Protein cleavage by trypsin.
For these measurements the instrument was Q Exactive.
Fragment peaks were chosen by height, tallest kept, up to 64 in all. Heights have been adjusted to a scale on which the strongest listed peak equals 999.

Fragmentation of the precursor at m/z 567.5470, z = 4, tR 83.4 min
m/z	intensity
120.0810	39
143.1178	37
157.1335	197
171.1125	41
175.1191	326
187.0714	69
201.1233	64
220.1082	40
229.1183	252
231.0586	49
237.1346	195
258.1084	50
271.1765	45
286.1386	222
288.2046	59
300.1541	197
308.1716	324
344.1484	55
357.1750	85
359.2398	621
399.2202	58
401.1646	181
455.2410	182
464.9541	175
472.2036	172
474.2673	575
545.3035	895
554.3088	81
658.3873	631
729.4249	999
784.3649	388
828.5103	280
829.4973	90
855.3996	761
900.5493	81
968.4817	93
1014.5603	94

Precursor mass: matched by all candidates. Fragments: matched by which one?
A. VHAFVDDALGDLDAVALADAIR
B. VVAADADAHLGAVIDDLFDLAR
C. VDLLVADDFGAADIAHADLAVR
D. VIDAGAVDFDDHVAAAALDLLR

A fits best. Series b and y, matched ions: 15 for A, 3 for B, 1 for C and 4 for D.

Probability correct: 0.99
Ion assignments: 175.1191: y1; 288.2046: y2; 359.2398: y3; 474.2673: y4; 545.3035: y5; 658.3873: y6; 729.4249: y7; 1014.5603: y10; 237.1346: b2; 308.1716: b3; 455.2410: b4; 554.3088: b5; 784.3649: b7; 855.3996: b8; 968.4817: b9; 271.1765: y2-17; 143.1178: int LG-28; 171.1125: int LG; 187.0714: int DA; 201.1233: int DL-28; 229.1183: int DL; 231.0586: int DD; 258.1084: int ADA; 286.1386: int LGD; 300.1541: int DAL; 344.1484: int DLD; 357.1750: int DALG; 399.2202: int LGDL; 401.1646: int VDDA; 120.0810: imm(F)